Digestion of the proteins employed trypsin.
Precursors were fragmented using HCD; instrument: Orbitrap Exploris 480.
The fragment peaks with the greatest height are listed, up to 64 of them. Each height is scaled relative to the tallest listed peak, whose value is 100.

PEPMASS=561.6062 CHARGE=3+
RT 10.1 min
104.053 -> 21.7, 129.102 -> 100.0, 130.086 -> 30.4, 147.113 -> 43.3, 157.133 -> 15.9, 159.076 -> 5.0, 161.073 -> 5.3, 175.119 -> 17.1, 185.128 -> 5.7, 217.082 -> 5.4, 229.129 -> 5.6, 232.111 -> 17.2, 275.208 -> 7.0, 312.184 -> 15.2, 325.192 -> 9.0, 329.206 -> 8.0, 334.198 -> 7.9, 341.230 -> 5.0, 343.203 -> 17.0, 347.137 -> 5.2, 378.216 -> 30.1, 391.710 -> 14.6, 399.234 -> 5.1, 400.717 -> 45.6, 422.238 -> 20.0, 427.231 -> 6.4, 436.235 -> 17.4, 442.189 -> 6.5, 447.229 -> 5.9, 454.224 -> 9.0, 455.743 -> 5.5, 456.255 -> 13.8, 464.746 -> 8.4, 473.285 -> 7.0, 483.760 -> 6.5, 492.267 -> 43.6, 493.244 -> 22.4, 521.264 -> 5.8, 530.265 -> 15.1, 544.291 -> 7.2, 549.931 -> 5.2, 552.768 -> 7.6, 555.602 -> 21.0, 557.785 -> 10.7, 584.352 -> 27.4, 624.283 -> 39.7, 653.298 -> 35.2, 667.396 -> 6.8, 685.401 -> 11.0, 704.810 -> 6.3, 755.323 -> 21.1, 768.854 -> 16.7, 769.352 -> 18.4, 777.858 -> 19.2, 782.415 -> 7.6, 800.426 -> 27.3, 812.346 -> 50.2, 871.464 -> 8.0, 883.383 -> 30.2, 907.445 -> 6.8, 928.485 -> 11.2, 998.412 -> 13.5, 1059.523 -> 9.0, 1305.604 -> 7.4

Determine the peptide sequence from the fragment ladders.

With a charge of 3+, the precursor at m/z 561.6062 amounts to 1681.797 Da as a neutral molecule.

Take water plus a proton (19.018) as the start and read the y series from the C-terminus:
y1 147.113: +128.095 = K
y2 275.208: +128.095 = K
y3 378.216: +103.008 = C
y4 493.244: +115.028 = D
y5 624.283: +131.039 = M
y6 755.323: +131.040 = M
y7 812.346: +57.023 = G
y8 883.383: +71.037 = A
y9 998.412: +115.029 = D
From the last y ion up to MH+: 684.39 = an unresolved gap

In the b series, reading runs from the N-terminus and begins at a proton (1.007):
b2 185.128: +184.121 = maybe A + L/I; order not shown
b3 341.230: +156.102 = R
b4 456.255: +115.025 = D
b5 584.352: +128.097 = K
b6 685.401: +101.049 = T
b7 800.426: +115.025 = D
b8 871.464: +71.038 = A
b9 928.485: +57.021 = G
b10 1059.523: +131.038 = M

Together the steps give <184.121>RDKTDAGMMDCKK, with each open stretch written as its mass.

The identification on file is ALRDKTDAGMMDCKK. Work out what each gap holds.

184.121 Da is AL, whose residues add up to 184.121.
Whole peptide: calculated 1681.795 Da, measured 1681.797.

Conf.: near certain
Marked peaks: y1 +K at 147.11; y2 +K at 275.21; y3 +C at 378.22; y4 +D at 493.24; y5 +M at 624.28; y6 +M at 755.32; y7 +G at 812.35; y8 +A at 883.38; y9 +D at 998.41; b2 +AL at 185.13; b3 +R at 341.23; b4 +D at 456.26; b5 +K at 584.35; b6 +T at 685.40; b6^2 at 343.20; b7 +D at 800.43; b7^2 at 400.72; b8 +A at 871.46; b8^2 at 436.24; b9 +G at 928.49; b9^2 at 464.75; b10 +M at 1059.52; b10^2 at 530.27; b12^2 +MD at 653.30; b13^2 +C at 704.81; b14^2 +K at 768.85; y1-H2O at 129.10; y1-NH3 at 130.09; b6-H2O^2 at 334.20; b7-H2O at 782.42; b7-H2O^2 at 391.71; b8-H2O^2 at 427.23; b9-H2O^2 at 455.74; b10-H2O^2 at 521.26; a2 at 157.13; precursor-H2O^3 at 555.60; internal-TD at 217.08; internal-CK at 232.11; internal-DCK at 347.14; imm(M) at 104.05; b14^2+i at 769.35